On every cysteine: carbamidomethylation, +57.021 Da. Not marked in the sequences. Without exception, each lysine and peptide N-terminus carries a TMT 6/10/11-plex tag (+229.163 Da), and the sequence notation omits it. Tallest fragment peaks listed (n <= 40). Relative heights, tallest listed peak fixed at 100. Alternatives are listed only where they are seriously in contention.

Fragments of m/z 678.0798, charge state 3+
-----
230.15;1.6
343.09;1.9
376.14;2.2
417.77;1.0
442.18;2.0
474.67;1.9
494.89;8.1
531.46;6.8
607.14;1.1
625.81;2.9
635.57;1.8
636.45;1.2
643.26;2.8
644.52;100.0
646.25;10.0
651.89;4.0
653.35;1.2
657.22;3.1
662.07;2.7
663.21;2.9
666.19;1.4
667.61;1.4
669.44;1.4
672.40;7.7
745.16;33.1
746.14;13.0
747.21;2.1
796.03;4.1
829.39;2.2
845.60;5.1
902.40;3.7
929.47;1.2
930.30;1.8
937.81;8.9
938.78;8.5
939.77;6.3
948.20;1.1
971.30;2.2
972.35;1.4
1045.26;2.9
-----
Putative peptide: LVTSDPEINTKK
Posterior probability: 0.99
Chemical formula: C82[13C]12H161N18[15N]3O27
Monoisotopic mass: 2031.2184 Da
Precursor error: -0.4 ppm
Share of listed intensity explained: 58%
Bond coverage: 5 of 11
Stretches of unproven order: T3-D5, P6-E7, I8-K11
Annotation:
-----
230.15;1.6 <?>
343.09;1.9 <?>
376.14;2.2 <y1>
417.77;1.0 <?>
442.18;2.0 <?>
474.67;1.9 <?>
494.89;8.1 <?>
531.46;6.8 <y5²⁺>
607.14;1.1 <?>
625.81;2.9 <?>
635.57;1.8 <?>
636.45;1.2 <?>
643.26;2.8 <?>
644.52;100.0 <y7²⁺>
646.25;10.0 <?>
651.89;4.0 <?>
653.35;1.2 <?>
657.22;3.1 <?>
662.07;2.7 <?>
663.21;2.9 <?>
666.19;1.4 <?>
667.61;1.4 <?>
669.44;1.4 <?>
672.40;7.7 <?>
745.16;33.1 <b5 or y9²⁺>
746.14;13.0 <?>
747.21;2.1 <?>
796.03;4.1 <y10²⁺>
829.39;2.2 <?>
845.60;5.1 <y11²⁺>
902.40;3.7 <?>
929.47;1.2 <?>
930.30;1.8 <?>
937.81;8.9 <?>
938.78;8.5 <?>
939.77;6.3 <?>
948.20;1.1 <?>
971.30;2.2 <b7>
972.35;1.4 <b7 M+1>
1045.26;2.9 <?>
-----

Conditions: Sample organism: Mus musculus. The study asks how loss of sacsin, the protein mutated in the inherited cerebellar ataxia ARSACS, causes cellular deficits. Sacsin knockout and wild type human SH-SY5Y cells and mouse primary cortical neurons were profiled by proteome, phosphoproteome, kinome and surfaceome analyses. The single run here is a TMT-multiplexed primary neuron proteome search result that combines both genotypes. enzyme=trypsin. Fragmentation was done with CID. Fragment tolerance: 0.5 m/z.